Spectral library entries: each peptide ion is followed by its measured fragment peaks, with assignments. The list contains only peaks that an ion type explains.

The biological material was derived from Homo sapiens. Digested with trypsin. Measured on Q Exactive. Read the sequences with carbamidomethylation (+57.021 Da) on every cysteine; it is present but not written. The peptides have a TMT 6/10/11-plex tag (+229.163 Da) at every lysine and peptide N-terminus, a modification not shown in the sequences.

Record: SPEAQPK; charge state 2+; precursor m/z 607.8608
199.107:8 = PE-CO internal
200.103:1 = AQ internal
209.092:1 = PE-H2O internal
227.102:16 = PE internal
230.170:100 = tag ion
289.206:29 = a1+
297.155:1 = AQP internal
298.139:11 = PEA internal
317.201:42 = b1+
376.275:19 = y1+
386.259:1 = a2+
414.254:1 = b2+
426.197:7 = PEAQ internal
473.327:99 = y2+
515.301:7 = a3+
543.296:24 = b3+
583.376:5 = y3-H2O+
584.359:10 = y3-NH3+
586.338:6 = a4+
598.853:2 = precursor-H2O++
601.386:5 = y3+
614.333:21 = b4+
655.395:1 = y4-NH3+
672.422:10 = y4+
714.396:14 = a5+
724.379:2 = b5-H2O+
742.391:26 = b5+
801.461:4 = y5+
881.491:1 = y6-NH3+
898.516:18 = y6+
How sure: very high

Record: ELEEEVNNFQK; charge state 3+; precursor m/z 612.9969
120.081:58 = imm. F
230.170:100 = tag ion
331.217:10 = a1+
359.212:42 = b1+
376.275:99 = y1+
444.299:10 = a2+
472.296:42 = b2+
486.323:9 = y2-H2O+
487.306:36 = y2-NH3+
504.333:54 = y2+
573.341:13 = a3+
601.338:73 = b3+
651.401:23 = y3+
702.386:20 = a4+
730.380:69 = b4+
748.417:6 = y4-NH3+
765.446:6 = y4+
831.428:25 = a5+
841.412:7 = b5-H2O+
859.422:70 = b5+
862.454:5 = y5-NH3+
879.488:4 = y5+
958.493:10 = b6+
1072.533:5 = b7+
How sure: very high